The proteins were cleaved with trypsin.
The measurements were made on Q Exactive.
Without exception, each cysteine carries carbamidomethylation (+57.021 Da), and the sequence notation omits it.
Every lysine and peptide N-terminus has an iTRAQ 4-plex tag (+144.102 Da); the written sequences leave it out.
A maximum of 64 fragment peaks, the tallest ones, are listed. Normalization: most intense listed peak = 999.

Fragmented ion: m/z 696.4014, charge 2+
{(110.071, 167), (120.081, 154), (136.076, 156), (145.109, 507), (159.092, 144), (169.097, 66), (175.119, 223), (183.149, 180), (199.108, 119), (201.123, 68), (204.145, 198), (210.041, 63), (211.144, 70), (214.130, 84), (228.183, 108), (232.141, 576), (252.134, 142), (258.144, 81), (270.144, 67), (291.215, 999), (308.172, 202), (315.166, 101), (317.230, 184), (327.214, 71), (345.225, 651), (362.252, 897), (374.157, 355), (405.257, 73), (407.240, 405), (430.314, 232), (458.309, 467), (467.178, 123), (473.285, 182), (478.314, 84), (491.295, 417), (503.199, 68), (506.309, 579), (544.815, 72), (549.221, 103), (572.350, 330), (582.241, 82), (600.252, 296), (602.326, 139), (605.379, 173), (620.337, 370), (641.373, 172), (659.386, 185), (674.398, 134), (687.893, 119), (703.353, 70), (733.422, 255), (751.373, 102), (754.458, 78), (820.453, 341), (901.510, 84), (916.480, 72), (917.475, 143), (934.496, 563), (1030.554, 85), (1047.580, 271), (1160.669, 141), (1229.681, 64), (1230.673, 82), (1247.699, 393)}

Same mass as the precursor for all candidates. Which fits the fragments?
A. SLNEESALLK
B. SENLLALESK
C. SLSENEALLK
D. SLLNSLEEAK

Best fit: D
b and y ions matched to peaks: 5 for A, 3 for B, 5 for C and 16 for D.

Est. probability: 0.99
Interpreted peaks: 291.215 -> y1; 362.252 -> y2; 345.225 -> b2; 232.141 -> b1; 934.496 -> y7; 145.109 -> whole tag; 458.309 -> b3; 491.295 -> y3; 620.337 -> y4; 820.453 -> y6; 572.350 -> b4; 1047.580 -> y8; 733.422 -> y5; 430.314 -> a3; 204.145 -> a1; 659.386 -> b5; 317.230 -> a2; 473.285 -> y3-H2O; 641.373 -> b5-H2O; 917.475 -> y7-NH3; 1160.669 -> y9; 602.326 -> y4-H2O; 687.893 -> prec-NH3 2+; 315.166 -> internal LNS; 1030.554 -> b8; 901.510 -> b7; 754.458 -> b6-H2O; 916.480 -> y7-H2O; 327.214 -> b2-H2O; 201.123 -> internal SL